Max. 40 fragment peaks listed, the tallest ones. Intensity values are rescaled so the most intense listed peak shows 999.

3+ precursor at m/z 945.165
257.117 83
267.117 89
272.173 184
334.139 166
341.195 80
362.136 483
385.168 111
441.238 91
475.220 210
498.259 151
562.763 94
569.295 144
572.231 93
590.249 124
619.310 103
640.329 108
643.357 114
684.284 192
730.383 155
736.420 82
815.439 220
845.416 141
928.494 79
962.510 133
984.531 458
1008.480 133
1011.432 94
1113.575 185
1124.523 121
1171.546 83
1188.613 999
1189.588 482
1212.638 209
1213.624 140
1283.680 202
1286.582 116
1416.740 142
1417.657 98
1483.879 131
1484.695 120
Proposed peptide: M(+15.99)FQNFPTELLLSLAVEPLTANFH(+57.02)K (confidence 0.40)
Neutral mass: 2832.473 Da
Marked peaks: 267.117 a2 | 341.195 y2 | 441.238 int PTEL | 475.220 int FPTE | 684.284 b5 | 984.531 y8 | 1011.432 b8 | 1113.575 y9 | 1124.523 b9 | 1212.638 y10 | 1283.680 y11

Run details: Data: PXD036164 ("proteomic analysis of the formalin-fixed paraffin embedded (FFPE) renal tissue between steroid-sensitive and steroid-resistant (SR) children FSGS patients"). Sample from Homo sapiens. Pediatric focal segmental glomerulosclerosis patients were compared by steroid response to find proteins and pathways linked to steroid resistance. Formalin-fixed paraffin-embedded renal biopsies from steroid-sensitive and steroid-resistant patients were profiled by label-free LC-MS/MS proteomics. Conditions of this sample: material: kidney biopsy, formalin-fixed paraffin-embedded; clinical group: focal segmental glomerulosclerosis (children). Cleavage enzyme: trypsin. MS/MS on Q Exactive HF, fragmentation by HCD.